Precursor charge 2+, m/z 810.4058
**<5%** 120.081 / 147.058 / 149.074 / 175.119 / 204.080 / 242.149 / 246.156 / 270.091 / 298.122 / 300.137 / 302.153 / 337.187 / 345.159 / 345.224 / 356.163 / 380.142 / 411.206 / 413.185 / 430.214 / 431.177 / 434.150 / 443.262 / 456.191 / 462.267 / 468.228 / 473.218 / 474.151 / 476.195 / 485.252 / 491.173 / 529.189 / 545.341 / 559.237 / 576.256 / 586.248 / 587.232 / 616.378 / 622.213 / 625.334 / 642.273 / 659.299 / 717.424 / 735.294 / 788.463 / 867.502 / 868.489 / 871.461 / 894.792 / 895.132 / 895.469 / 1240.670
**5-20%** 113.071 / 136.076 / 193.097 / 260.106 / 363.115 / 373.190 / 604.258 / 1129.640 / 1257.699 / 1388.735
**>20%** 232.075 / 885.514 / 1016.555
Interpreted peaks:
175.12  y1+
246.16  y2+
345.22  y3+
545.34  y5+
616.38  y6+
717.42  y7+
788.46  y8+
885.51  y9+
443.26  y9++
1016.56  y10+
1129.64  y11+
1257.70  y12+
1388.74  y13+
232.08  b2+
363.12  b3+
491.17  b4+
604.26  b5+
735.29  b6+
867.50  y9-H2O+
868.49  y9-NH3+
1240.67  y12-NH3+
474.15  b4-NH3+
586.25  b5-H2O+
587.23  b5-NH3+
204.08  a2+
242.15  internal QL
260.11  internal MQ
300.14  internal MPA
373.19  internal MQL
Likeliest peptide: [Carbamyl]-GMMQLMPATASLVAR
Certainty: 0.70

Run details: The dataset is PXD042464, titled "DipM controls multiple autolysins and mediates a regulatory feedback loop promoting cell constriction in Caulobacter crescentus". The sample was prepared from Caulobacter vibrioides. Conditions of this sample: strain: NA1000 derivative; material: cells; extract: anti-FLAG co-immunoprecipitation after formaldehyde crosslinking. The digestion used trypsin. The instrument in this experiment was Q Exactive Plus; ions were fragmented by HCD.